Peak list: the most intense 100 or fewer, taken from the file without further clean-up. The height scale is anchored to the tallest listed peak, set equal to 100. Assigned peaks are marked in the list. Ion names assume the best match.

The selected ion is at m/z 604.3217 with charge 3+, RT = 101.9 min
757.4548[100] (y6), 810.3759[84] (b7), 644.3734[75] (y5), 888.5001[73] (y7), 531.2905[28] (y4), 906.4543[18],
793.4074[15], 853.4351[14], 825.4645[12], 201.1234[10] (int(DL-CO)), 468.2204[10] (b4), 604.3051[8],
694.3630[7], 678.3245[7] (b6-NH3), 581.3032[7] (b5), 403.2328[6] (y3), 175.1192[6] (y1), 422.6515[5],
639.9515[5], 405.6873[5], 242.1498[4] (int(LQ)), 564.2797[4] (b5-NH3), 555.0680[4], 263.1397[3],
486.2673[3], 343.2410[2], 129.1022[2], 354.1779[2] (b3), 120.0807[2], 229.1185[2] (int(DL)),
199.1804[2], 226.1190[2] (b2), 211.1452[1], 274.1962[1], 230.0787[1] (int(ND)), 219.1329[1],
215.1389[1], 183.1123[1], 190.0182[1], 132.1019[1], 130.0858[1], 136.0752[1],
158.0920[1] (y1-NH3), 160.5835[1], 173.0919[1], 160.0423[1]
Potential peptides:
1. PQQNLNDLMLLQLDR 0.99
PTMs: none
Molecular formula: C77H131N23O25S
Calculated mass: 1809.9407 Da
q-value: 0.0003
From protein: Azurocidin (AZU1, P20160)
Precursor neutral mass: 1809.943 Da

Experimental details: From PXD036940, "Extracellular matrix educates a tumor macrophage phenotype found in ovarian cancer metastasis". The sample was sourced from Homo sapiens. The sample was digested using trypsin. Mass spectrometer: Q Exactive.